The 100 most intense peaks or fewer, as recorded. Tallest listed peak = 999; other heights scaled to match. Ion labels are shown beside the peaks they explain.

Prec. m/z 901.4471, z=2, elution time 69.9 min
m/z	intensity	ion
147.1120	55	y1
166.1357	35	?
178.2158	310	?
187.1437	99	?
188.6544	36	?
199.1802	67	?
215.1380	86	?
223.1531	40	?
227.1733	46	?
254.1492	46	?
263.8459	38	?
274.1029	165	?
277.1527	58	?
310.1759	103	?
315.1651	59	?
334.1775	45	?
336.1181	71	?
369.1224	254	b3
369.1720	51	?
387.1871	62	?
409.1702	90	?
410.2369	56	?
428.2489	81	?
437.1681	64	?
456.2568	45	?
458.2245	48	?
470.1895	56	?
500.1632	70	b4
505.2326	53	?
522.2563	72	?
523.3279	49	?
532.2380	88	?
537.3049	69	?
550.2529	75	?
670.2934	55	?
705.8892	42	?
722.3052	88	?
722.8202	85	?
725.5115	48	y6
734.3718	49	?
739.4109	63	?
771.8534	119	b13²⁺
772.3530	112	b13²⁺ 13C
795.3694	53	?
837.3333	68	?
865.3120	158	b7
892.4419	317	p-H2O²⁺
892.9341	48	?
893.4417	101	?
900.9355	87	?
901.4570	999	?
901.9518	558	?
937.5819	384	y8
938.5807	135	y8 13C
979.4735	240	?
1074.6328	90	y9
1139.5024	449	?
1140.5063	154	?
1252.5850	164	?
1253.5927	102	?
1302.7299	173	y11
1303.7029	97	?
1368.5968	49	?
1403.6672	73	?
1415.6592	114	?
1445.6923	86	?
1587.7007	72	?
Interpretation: [Gln->pyro-Glu]-QPC[Carbamidomethyl]MPMHPDRPLVIK
Match confidence: near certain, 99%
Calculated mass: 1800.8837 Da | Backbone bonds with an ion: 7 of 14 | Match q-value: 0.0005 | From protein: Signal transducer and activator of transcription 3 (STAT3, P40763) | Location: 326-340 | Observed mass: 1800.880 Da
Further peaks fit a co-eluting peptide: ITGDYLC[Carbamidomethyl]SPEENIYK [z=2] - 215.1380 -> b2, 310.1759 -> y2, 387.1871 -> b4, 537.3049 -> y4, 550.2529 -> b5, 979.4735 -> y8, 1139.5024 -> y9, 1252.5850 -> y10, 1587.7007 -> y13

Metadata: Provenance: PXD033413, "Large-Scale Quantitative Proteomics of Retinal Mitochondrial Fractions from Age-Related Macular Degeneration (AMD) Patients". Source species: Homo sapiens. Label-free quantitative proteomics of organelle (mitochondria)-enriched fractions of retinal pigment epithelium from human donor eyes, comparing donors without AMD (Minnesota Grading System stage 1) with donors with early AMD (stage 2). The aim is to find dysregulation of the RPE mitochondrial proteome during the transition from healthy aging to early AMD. The sample: material: retinal pigment epithelium, organelle-enriched fraction; clinical group: early AMD (Minnesota Grading System stage 2). Proteolytic enzyme: trypsin. The measurements were made on Orbitrap Fusion Lumos.